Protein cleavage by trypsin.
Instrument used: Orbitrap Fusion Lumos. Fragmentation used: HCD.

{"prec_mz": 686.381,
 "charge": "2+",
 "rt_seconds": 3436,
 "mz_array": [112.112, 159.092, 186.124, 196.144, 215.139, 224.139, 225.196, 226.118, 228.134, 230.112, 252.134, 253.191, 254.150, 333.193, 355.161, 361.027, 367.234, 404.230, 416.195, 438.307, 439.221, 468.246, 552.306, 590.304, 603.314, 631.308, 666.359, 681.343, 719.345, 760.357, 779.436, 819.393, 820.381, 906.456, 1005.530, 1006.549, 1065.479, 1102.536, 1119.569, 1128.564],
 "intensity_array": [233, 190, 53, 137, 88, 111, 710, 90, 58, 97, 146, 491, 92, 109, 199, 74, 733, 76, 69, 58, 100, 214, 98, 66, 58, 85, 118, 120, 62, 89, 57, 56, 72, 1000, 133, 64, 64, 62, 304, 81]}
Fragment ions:
439.221 y3 +YEK
552.306 y4 +L
681.343 y5 +E
906.456 y7 +PQ
1005.530 y8 +V
1119.569 y9 +N
253.191 b2 +[Delta:H(2)C(2)]-IL
367.234 b3 +N
1102.536 y9-NH3
112.112 a1
225.196 a2
226.118 PQ internal
228.134 LN internal
355.161 PQE internal
468.246 PQEL internal
631.308 PQELY internal
760.357 PQELYE internal
Ranked matches:
1) [Delta:H(2)C(2)]-ILNVPQELYEK - 0.80
Measured neutral mass: 1370.747 Da